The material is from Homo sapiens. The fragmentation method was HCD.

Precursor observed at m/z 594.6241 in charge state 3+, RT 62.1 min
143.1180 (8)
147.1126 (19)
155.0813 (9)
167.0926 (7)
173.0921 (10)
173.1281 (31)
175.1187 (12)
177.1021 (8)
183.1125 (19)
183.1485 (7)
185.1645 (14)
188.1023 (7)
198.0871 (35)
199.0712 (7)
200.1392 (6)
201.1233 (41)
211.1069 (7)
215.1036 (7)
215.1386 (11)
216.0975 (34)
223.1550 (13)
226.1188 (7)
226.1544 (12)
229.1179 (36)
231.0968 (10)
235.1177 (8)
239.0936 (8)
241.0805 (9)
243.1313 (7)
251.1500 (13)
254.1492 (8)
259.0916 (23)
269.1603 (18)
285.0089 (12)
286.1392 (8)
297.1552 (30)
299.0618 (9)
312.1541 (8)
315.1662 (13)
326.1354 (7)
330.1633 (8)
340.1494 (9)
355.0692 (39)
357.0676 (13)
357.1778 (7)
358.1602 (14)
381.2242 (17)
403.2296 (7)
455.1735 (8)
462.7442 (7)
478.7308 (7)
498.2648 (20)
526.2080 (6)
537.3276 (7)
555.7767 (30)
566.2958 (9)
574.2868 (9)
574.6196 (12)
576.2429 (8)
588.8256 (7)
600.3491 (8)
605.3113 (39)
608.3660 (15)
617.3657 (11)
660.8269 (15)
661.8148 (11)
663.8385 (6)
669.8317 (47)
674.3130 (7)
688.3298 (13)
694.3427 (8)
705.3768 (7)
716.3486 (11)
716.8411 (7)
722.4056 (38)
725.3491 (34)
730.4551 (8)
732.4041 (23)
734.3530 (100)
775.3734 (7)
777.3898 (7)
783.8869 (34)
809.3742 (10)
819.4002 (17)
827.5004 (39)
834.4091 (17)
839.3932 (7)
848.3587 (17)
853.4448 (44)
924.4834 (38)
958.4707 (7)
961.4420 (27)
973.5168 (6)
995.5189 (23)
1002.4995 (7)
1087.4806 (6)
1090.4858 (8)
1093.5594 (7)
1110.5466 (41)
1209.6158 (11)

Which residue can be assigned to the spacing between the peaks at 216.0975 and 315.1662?
Between the peaks lies a gap of 99.0687, matching valine (V), for which the residue mass is 99.0684.

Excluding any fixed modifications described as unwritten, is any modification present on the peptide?
Yes, modified as follows: carbamylation on the N-terminus.

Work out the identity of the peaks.
y1 at 147.1126, int. TV-CO at 173.1281, int. TV-H2O at 183.1125, a2 at 188.1023, b2-H2O at 198.0871, int. TV at 201.1233, int. VE-H2O at 211.1069, int. VD at 215.1036, b2 at 216.0975, int. VE at 229.1179, int. EE-CO at 231.0968, int. PH at 235.1177, int. EE-H2O at 241.0805, int. EE at 259.0916, int. VDA at 286.1392, b3-H2O at 297.1552, int. TVE-H2O at 312.1541, b3 at 315.1662, int. TVE at 330.1633, int. VEE-H2O at 340.1494, int. VDAA at 357.1778, int. VEE at 358.1602, y3 at 381.2242, y8 2+ at 462.7442, y9 2+ at 498.2648, y4 at 537.3276, y10 2+ at 555.7767, y11 2+ at 605.3113, y5 at 608.3660, y12-H2O 2+ at 660.8269, y12 2+ at 669.8317, y6-NH3 at 705.3768, y6 at 722.4056, y13-H2O 2+ at 725.3491, y13 2+ at 734.3530, y14-NH3 2+ at 775.3734, y14 2+ at 783.8869, b15-H2O 2+ at 809.3742, y15 2+ at 834.4091, y7 at 853.4448, y8 at 924.4834, y9 at 995.5189, y10 at 1110.5466, y11 at 1209.6158

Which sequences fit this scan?
[Carbamyl]-ATVEEVDAAMNARPHK [near certain]

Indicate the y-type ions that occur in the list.
y1, y3, y4, y5, y6, y7, y8, y9, y10, y11, y12, y13, y14 and y15.